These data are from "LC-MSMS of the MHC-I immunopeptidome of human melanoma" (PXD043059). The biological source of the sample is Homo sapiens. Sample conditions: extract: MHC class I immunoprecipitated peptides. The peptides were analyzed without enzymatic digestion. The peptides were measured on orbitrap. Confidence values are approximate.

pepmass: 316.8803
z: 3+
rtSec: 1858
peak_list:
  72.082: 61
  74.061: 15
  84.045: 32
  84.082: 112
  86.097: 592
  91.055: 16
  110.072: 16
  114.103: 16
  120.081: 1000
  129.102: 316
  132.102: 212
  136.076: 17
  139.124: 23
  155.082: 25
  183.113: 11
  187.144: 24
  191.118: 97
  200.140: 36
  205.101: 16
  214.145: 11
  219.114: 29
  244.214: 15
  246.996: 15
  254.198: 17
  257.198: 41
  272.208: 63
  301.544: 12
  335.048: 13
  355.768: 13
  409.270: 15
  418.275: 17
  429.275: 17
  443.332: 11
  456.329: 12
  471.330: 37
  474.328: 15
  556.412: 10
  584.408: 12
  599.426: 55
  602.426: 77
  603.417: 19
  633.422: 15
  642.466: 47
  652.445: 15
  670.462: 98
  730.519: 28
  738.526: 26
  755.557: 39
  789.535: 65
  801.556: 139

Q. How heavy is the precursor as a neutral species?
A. Result 947.619 Da; calc: (m/z − 1.00728) × 3.

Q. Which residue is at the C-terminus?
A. Leucine or isoleucine, symbol L/I.

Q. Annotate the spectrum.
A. y1 (132.102), y4 (474.328), y5 (602.426), y6 (730.519), y7 (801.556), b2 (219.114), b7^2+ (409.270), a2 (191.118), internal AK (200.140), internal KK (257.198), internal AKKK (456.329), internal KKTL (471.330), immonium T (74.061), immonium K-NH3 (84.082), immonium L/I (86.097), immonium F (120.081)

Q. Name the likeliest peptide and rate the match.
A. FAKKKTLL [0.99]

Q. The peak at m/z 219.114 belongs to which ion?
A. The ion observed at m/z 219.114 is b2. It represents the first 2 residues (FA), charge 1+.

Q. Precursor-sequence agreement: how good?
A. The m/z calculates to 316.8795, so the error is +2.4 ppm.